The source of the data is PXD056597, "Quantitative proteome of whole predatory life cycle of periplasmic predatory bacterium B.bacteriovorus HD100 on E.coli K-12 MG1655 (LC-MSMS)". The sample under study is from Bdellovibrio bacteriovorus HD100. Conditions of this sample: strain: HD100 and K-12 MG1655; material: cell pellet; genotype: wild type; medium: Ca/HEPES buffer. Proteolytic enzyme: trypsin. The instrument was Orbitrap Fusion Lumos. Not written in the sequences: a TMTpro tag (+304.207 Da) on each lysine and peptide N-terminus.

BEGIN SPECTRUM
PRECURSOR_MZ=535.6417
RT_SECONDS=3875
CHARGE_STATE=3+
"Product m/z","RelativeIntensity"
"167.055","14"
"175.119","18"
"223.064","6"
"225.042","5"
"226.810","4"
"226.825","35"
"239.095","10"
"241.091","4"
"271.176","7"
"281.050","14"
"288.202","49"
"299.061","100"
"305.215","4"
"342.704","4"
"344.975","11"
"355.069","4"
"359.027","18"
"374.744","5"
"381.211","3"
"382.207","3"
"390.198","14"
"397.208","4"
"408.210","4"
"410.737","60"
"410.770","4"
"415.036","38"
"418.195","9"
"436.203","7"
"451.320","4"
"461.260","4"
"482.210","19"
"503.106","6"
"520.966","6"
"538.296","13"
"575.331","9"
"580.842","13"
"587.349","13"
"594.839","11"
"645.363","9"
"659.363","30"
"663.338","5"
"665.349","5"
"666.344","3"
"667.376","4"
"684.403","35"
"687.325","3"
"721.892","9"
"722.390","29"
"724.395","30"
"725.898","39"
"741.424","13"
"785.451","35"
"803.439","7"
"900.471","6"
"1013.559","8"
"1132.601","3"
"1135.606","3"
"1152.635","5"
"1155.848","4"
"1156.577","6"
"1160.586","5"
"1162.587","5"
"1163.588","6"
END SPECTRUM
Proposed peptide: MRLDTPGLEIR [near certain, 99%]
Calculated mass: 1603.9041 Da
Share of listed intensity explained: 38%
Bonds covered: 9 of 10
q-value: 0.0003
Order not fixed by the main ion series: M1-R2
Explained peaks:
y1 175.119
y2-17 271.176
y2 288.202
whole tag 305.215
y6^2 342.704
internal-PGLE 397.208
b4^2 410.737
b5^2 461.260
b7^2 538.296
b2-17 575.331
y5 587.349
b8^2 594.839
b9^2 659.363
y6-17 667.376
y6 684.403
y7 785.451
b4-17 803.439
y8 900.471
y9 1013.559
y10-17 1152.635